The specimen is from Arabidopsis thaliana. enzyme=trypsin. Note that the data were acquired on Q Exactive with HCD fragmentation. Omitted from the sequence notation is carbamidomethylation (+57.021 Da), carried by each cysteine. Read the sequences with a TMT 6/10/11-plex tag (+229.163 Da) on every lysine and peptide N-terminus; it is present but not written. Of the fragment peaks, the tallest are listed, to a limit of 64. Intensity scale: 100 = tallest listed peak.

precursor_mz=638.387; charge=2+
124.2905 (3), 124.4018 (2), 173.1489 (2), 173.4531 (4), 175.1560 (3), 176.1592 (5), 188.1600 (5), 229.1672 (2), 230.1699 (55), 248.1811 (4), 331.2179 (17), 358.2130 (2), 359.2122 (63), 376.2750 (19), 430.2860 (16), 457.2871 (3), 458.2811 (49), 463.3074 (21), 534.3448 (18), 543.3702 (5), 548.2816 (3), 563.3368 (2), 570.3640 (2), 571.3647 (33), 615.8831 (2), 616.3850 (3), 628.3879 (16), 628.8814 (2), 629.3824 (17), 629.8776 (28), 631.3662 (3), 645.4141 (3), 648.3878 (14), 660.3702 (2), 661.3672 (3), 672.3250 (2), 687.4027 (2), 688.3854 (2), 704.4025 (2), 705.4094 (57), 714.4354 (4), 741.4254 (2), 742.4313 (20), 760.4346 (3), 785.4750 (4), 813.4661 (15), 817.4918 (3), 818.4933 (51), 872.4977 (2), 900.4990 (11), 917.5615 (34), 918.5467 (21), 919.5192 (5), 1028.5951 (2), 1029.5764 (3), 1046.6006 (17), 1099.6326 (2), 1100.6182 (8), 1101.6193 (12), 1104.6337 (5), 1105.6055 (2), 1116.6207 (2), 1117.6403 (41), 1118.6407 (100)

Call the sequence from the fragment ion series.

The precursor's neutral mass is 1274.759 Da, given m/z 638.387 and charge 2+.

y ions in order from the C-terminus, measured from water plus a proton (19.018):
y1 376.2750: +357.2572 = K(+229.16)
y2 463.3074: +87.0324 = S
y3 534.3448: +71.0374 = A
y4 648.3878: +114.0430 = N
y5 705.4094: +57.0216 = G
y6 818.4933: +113.0839 = L/I
y7 917.5615: +99.0682 = V
MH+ - last y ion: 358.21 = E with the terminal +229.16

b ions, from the N-terminus, starting at a proton (1.007):
b1 359.2122: +358.2049 = E with the terminal +229.16
b2 458.2811: +99.0689 = V
b3 571.3647: +113.0836 = L/I
b4 628.3879: +57.0232 = G
b5 742.4313: +114.0434 = N
b6 813.4661: +71.0348 = A
b7 900.4990: +87.0329 = S
How far from the last b ion to MH+ minus water? 357.26 = K(+229.16)

Record: peptide EVLGNASK, matched; mass 1274.760 Da, calculated. The ladders do not distinguish L from I.

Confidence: 0.99
Annotation:
ion	m/z
b1	359.2122
y5	705.4094
tag ion	230.1699
y6	818.4933
b2	458.2811
y7	917.5615
b3	571.3647
p-NH3^2	629.8776
y2	463.3074
b5	742.4313
y1	376.2750
y3	534.3448
a1	331.2179
p-H2O^2	629.3824
a2	430.2860
b4	628.3879
b6	813.4661
y4	648.3878
b7	900.4990
a3	543.3702
a5	714.4354
a6	785.4750
y4-NH3	631.3662
y5-NH3	688.3854
a7	872.4977
y5-H2O	687.4027